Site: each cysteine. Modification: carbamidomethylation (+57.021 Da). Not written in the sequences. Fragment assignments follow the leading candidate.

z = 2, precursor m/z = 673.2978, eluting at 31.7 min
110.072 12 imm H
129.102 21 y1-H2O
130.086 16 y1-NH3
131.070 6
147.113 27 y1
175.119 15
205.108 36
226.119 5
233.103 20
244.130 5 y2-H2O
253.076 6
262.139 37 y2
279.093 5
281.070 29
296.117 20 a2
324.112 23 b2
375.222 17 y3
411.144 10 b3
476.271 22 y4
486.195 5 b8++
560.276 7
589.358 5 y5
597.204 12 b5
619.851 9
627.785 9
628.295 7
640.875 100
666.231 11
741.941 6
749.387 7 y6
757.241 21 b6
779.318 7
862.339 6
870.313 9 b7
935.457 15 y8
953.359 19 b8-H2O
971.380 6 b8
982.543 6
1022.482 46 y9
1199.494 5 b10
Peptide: [Delta:H(2)C(2)]-CHSGECITLDK (85%)
Mods: an acetaldehyde adduct on the N-terminus
Bonds covered: 8 of 10
Protein match: Low-density lipoprotein receptor (LDLR, P01130)
Residues: 284-294
Taxon: Homo sapiens

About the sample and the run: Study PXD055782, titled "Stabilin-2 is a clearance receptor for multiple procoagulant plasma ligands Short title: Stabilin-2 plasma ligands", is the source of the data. Source organism: Homo sapiens. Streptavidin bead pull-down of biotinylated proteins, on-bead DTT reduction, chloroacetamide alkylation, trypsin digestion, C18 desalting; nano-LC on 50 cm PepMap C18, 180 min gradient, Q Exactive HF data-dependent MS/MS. Sample conditions: material: cultured cells incubated with human plasma; treatment: human plasma and biotin (TurboID proximity labeling); extract: streptavidin pull-down of biotinylated proteins. Protease for the digest: trypsin. The fragmentation method was HCD.